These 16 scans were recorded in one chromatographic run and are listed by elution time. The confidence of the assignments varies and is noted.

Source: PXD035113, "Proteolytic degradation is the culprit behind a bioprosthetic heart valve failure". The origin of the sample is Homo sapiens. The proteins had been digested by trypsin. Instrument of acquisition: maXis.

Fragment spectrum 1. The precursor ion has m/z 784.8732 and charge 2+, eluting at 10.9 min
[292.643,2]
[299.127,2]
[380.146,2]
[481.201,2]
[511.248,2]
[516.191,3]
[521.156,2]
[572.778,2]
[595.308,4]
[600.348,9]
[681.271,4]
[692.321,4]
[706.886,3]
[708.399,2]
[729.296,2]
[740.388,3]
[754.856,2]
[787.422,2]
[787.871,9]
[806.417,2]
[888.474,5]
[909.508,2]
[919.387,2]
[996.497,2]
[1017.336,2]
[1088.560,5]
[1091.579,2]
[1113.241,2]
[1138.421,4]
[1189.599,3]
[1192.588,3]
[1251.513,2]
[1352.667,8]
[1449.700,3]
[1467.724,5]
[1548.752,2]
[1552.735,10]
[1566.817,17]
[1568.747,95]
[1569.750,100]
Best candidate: TDYTAEC[Carbamidomethyl]KPQVTR
Reliability: strong, 85%
Next best: other (very weak, 15%)
Molecular formula: C65H105N19O24S
Precursor error: +1.1 ppm
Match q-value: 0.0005
From protein: Vitronectin (VTN, P04004)
Identified fragments: {"380.146": "b3", "481.201": "b4", "595.308": "y10^2", "600.348": "y5", "681.271": "b6", "888.474": "y7", "1088.560": "y9", "1189.599": "y10", "1352.667": "y11", "1449.700": "y12-H2O", "1568.747": "precursor", "1569.750": "precursor iso1"}

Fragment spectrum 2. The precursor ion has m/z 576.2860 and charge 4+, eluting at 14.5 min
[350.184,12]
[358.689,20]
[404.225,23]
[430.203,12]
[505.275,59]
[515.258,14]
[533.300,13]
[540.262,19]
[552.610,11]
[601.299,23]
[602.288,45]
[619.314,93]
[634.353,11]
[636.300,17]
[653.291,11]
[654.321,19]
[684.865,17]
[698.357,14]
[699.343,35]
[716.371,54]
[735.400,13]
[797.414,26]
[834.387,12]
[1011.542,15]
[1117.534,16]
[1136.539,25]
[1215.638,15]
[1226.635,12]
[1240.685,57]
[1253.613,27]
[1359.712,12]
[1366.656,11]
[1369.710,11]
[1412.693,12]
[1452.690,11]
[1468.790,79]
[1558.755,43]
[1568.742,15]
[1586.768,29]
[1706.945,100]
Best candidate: FWKDN[Deamidated]LQHKDSSVPNTGTAR
Reliability: very weak, 30%
Next best: FWKDNLQ[Deamidated]HKDSSVPNTGTAR (very weak, 15%); other (weak, 55%)
Identified fragments, taking the likeliest candidate: {"358.689": "y7^2", "404.225": "y4", "505.275": "y5", "602.288": "y6-NH3", "619.314": "y6", "698.357": "y7-H2O", "699.343": "y7-NH3", "716.371": "y7", "1568.742": "b13-H2O", "1586.768": "b13"}

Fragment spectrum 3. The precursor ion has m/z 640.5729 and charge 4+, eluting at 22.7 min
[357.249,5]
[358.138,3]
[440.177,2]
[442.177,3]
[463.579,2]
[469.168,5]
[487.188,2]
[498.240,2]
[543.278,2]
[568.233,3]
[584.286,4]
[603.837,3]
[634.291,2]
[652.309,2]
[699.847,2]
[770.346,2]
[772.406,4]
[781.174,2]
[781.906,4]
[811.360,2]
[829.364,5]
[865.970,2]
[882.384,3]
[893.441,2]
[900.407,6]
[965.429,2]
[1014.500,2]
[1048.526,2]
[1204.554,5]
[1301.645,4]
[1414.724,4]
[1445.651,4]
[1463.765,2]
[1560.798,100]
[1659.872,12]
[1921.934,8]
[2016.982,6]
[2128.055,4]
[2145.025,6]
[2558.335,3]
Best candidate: LSNVEGDNAVPMQHNNRPTQPLK
Reliability: strong, 90%
Next best: none in contention
Molecular formula: C107H175N35O36S
Precursor error: -1.4 ppm
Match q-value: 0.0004
From protein: Carbonic anhydrase 1 (CA1, P00915)
Identified fragments: {"357.249": "y3", "358.138": "int GDNA", "543.278": "b5", "772.406": "y13-NH3^2", "811.360": "b8-H2O", "829.364": "b8", "865.970": "y15^2", "882.384": "b9-H2O", "900.407": "b9", "1463.765": "y12", "1560.798": "y13", "1659.872": "y14", "2016.982": "y18", "2128.055": "y19-H2O"}

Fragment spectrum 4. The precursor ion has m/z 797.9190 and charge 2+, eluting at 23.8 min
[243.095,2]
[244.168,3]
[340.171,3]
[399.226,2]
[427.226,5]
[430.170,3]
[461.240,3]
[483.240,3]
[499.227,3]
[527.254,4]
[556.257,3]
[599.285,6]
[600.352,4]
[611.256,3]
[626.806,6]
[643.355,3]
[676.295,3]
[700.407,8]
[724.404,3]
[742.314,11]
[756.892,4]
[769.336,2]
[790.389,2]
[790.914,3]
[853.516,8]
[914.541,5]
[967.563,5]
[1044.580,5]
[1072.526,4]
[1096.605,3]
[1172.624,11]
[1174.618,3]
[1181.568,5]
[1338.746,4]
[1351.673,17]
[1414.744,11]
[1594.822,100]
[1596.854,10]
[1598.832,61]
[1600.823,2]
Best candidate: C[Carbamidomethyl]VQ[Ammonia-loss]KENPLTQAVPK
Reliability: moderate, 75%
Next best: other (very weak, 25%)
Identified fragments: {"244.168": "y2", "527.254": "b9^2", "611.256": "b5-NH3", "626.806": "b11^2", "742.314": "b6", "853.516": "y8", "967.563": "y9", "1096.605": "y10", "1181.568": "b10", "1351.673": "b12"}

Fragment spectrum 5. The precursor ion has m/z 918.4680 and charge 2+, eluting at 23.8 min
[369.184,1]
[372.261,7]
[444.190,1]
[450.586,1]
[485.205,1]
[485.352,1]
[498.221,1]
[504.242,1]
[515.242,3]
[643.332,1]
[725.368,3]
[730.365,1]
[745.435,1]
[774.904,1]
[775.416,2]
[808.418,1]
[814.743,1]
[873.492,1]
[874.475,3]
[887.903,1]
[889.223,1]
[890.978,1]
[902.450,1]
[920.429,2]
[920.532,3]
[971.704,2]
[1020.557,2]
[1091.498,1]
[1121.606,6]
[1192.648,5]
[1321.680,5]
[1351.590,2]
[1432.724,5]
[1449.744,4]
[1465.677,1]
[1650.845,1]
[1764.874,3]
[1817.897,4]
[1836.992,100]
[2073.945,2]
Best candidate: AN[Deamidated]TVQEATFQMELPKK
Reliability: moderate, 75%
Next best: other (very weak, 25%)
Identified fragments: {"369.184": "b4-H2O", "372.261": "y3", "485.352": "y4", "498.221": "b5-NH3", "515.242": "b5", "725.368": "y12^2", "745.435": "y6", "774.904": "y13^2", "873.492": "y7", "1020.557": "y8", "1091.498": "b10", "1121.606": "y9", "1192.648": "y10", "1321.680": "y11", "1351.590": "b12", "1432.724": "y12-NH3", "1449.744": "y12", "1764.874": "y15"}

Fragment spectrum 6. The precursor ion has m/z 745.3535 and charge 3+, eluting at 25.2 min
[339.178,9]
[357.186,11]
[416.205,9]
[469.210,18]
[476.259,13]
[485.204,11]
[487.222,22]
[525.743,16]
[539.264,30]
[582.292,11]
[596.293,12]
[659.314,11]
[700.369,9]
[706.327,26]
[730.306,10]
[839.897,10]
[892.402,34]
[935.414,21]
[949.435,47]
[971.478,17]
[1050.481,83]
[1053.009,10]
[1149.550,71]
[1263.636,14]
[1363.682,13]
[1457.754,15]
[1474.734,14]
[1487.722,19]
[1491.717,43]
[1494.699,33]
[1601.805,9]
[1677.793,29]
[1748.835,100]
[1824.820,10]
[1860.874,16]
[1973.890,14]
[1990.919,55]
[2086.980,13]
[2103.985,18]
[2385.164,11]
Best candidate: ELNQAGQ[Deamidated]ETLVTGWGYHSSR
Reliability: moderate, 65%
Next best: ELN[Deamidated]QAGQETLVTGWGYHSSR (very weak, 10%); other (very weak, 25%)
Identified fragments, taking the likeliest candidate: {"525.743": "y9^2", "706.327": "y6", "839.897": "y15^2", "892.402": "y7", "949.435": "y8", "1050.481": "y9", "1053.009": "y19^2", "1149.550": "y10", "1363.682": "y12", "1748.835": "b16", "1860.874": "y17-NH3"}

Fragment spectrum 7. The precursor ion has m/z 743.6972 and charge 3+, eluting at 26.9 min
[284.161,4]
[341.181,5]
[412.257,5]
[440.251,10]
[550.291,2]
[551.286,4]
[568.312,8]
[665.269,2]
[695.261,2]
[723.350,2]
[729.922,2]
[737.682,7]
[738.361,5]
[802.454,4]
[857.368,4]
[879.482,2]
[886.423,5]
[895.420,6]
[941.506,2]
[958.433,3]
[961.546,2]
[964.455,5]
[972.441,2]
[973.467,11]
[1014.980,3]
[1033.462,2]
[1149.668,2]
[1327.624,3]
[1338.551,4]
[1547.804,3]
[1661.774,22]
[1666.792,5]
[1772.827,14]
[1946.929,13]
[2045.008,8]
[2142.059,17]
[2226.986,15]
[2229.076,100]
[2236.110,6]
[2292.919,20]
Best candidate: SPVGVQPILNEHTFC[Carbamidomethyl]AGM[Carbamidomethyl]SK
Reliability: very weak, 30%
Next best: other (moderate, 70%)
Identified fragments: {"284.161": "b3", "341.181": "b4", "412.257": "a5", "440.251": "b5", "550.291": "b6-H2O", "551.286": "b6-NH3", "568.312": "b6", "737.682": "precursor-H2O^3", "857.368": "y7", "886.423": "y15-H2O^2", "895.420": "y15^2", "964.455": "y17-H2O^2", "973.467": "y17^2", "1033.462": "b19-NH3^2", "1338.551": "y11", "1661.774": "y14", "1772.827": "y15-NH3", "2045.008": "y18", "2142.059": "y19", "2229.076": "precursor"}

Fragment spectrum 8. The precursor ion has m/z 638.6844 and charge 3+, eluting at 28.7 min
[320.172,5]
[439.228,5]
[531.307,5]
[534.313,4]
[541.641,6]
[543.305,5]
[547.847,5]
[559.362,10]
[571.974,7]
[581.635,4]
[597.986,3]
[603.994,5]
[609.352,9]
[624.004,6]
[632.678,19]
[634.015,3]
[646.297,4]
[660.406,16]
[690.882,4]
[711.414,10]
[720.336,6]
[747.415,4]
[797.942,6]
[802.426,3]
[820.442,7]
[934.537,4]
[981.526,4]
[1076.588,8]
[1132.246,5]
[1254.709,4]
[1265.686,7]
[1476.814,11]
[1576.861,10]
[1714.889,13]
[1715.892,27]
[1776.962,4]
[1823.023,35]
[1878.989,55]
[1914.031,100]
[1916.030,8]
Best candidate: S[Dehydrated]LHTLFGDKLC[Carbamidomethyl]TVATLR
Reliability: moderate, 80%
Next best: other (very weak, 20%)
Identified fragments: {"320.172": "b3", "531.307": "y9^2", "534.313": "b5", "559.362": "y5", "632.678": "precursor-H2O^3", "660.406": "y6", "690.882": "y12^2", "747.415": "y13^2", "797.942": "y14^2", "802.426": "y7-H2O", "820.442": "y7", "981.526": "b9", "1076.588": "b10-H2O", "1476.814": "y13-NH3", "1576.861": "y14-H2O", "1714.889": "y15-NH3", "1715.892": "y15-NH3 iso1"}

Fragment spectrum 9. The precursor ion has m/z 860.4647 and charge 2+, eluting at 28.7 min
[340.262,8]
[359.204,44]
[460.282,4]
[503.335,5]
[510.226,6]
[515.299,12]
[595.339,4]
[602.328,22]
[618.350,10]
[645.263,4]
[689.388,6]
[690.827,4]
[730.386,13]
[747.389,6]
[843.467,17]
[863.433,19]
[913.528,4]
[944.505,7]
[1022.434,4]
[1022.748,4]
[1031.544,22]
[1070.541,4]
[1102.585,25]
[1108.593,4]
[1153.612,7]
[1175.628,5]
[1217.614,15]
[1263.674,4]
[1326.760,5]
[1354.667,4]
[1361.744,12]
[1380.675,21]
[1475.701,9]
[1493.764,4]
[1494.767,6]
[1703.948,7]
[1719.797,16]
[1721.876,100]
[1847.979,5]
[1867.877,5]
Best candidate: LLMYKAS[Dehydrated]SLESGVPSR
Reliability: very weak, 15%
Next best: LLMYKASS[Dehydrated]LESGVPSR (very weak, 15%); LLMYKASSLE[Dehydrated]SGVPSR (very weak, 10%); other (weak, 60%)
Identified fragments, taking the likeliest candidate: {"359.204": "y3", "515.299": "y5", "602.328": "y6", "747.389": "y14^2", "1361.744": "b13", "1493.764": "y14", "1494.767": "y14 iso1"}

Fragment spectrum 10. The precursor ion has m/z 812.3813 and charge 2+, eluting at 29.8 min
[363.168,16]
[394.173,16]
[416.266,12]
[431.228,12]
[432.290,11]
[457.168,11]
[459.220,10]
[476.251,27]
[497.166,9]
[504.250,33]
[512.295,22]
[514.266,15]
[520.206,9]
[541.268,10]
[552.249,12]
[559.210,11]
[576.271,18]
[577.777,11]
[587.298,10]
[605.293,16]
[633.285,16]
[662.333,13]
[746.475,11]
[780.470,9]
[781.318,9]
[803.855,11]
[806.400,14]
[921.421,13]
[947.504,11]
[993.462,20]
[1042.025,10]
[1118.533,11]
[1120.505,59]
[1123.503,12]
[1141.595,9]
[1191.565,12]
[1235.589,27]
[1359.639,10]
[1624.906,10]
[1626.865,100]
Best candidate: no reliable match

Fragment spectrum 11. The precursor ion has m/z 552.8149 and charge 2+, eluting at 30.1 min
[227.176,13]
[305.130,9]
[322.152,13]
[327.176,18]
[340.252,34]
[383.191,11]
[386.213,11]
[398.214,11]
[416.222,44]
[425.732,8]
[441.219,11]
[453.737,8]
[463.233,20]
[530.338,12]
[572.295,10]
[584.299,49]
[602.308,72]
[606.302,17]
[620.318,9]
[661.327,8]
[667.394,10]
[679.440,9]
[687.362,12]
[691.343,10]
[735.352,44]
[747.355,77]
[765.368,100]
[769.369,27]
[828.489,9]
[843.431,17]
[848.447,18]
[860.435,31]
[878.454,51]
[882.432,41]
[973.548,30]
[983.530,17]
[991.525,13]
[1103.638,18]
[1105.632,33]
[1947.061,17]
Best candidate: LLIYWAST[Dehydrated]R
Reliability: weak, 50%
Next best: LLIYWAS[Dehydrated]TR (very weak, 35%)
From protein: Immunoglobulin kappa variable 4-1 (IGKV4-1, P06312)
Identified fragments, taking the likeliest candidate: {"227.176": "b2", "327.176": "y3-H2O", "383.191": "y6^2", "398.214": "y4-H2O", "416.222": "y4", "463.233": "int IYW", "584.299": "y5-H2O", "602.308": "y5", "747.355": "y6-H2O", "765.368": "y6", "860.435": "y7-H2O", "878.454": "y7", "991.525": "y8"}

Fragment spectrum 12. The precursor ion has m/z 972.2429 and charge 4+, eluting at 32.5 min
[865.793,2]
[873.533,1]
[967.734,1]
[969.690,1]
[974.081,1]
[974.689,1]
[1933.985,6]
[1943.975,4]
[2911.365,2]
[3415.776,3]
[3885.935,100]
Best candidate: SFVHLEPMSHELPC[Carbamidomethyl]GHTQTVQAHYILN[Deamidated]GGTLLGLK
Reliability: very weak, 35%
Next best: SFVHLEPMSHELPC[Carbamidomethyl]GHTQTVQAHYILNGGTLLGLK at M+1 (very weak, 15%); other (weak, 50%)
Identified fragments, taking the likeliest candidate: {"967.734": "precursor-H2O^4", "3415.776": "y31", "3885.935": "precursor"}

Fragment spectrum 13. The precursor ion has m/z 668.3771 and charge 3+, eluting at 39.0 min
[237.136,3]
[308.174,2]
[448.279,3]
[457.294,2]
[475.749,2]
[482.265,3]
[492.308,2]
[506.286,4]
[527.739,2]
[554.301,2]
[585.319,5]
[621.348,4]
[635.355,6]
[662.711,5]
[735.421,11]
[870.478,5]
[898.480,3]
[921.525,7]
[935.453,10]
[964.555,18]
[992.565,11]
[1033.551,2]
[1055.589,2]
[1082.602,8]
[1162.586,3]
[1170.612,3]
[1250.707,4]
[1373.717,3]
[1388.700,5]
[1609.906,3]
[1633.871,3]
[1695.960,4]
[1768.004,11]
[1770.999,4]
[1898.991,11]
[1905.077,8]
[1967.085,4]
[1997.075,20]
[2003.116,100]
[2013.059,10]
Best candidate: VHASLDKFLASVSTVLTSK
Reliability: strong, 90%
Next best: none in contention
Molecular formula: C90H151N23O28
Precursor error: -0.2 ppm
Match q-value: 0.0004
From protein: Hemoglobin subunit alpha (HBA1, P69905)
Identified fragments: {"237.136": "b2", "308.174": "b3", "448.279": "y4", "506.286": "b9^2", "585.319": "b11^2", "635.355": "y18^3", "662.711": "precursor-NH3^3", "735.421": "y7", "898.480": "b8", "921.525": "y9", "992.565": "y10", "1082.602": "b10", "1250.707": "b12-H2O", "1695.960": "y16", "2003.116": "precursor"}

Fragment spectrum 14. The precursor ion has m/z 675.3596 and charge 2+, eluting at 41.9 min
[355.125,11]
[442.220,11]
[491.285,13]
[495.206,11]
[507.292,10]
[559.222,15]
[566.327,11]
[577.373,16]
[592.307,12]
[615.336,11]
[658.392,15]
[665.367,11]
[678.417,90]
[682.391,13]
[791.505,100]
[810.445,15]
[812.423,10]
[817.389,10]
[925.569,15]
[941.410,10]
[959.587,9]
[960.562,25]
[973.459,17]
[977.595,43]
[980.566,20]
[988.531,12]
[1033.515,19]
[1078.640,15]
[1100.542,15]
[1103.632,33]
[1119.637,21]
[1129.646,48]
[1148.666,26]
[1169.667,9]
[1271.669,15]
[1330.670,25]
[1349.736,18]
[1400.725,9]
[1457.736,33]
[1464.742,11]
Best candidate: DSS[Dehydrated]TWLTAFVLK
Reliability: very weak, 20%
Next best: DS[Dehydrated]STWLTAFVLK (very weak, 10%); D[Dehydrated]SSTWLTAFVLK (very weak, 5%); other (moderate, 65%)
Identified fragments, taking the likeliest candidate: {"355.125": "b4-H2O", "559.222": "b5", "577.373": "y5", "678.417": "y6", "791.505": "y7", "959.587": "y8-H2O", "960.562": "y8-NH3", "973.459": "b9-H2O", "977.595": "y8", "1078.640": "y9", "1129.646": "y10-H2O"}

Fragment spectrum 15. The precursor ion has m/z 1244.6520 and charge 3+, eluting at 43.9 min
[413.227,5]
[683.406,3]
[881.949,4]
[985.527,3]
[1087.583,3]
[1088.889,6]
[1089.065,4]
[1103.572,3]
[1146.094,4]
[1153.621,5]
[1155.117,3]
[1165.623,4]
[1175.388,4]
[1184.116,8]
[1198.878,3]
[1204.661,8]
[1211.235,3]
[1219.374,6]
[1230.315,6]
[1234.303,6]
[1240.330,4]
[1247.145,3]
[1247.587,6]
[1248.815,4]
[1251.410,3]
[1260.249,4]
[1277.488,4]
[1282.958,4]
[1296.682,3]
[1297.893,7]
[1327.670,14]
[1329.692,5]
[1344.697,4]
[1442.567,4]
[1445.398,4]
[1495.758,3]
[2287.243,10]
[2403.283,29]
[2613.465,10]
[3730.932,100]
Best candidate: no peptide assigned

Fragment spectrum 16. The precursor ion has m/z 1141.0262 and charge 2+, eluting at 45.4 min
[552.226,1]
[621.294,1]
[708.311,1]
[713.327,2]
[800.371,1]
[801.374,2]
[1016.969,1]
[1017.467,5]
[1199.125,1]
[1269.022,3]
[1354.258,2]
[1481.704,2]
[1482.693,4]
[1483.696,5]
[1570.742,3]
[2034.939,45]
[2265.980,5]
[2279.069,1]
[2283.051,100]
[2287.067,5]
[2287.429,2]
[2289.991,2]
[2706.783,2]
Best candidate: TFP[Oxidation]GFFSPMLGEFVSETESR
Reliability: very weak, 35%
Next best: other (moderate, 65%)
Identified fragments: {"621.294": "y5", "708.311": "y6", "713.327": "b6", "800.371": "b7", "1016.969": "y18^2", "1481.704": "y13"}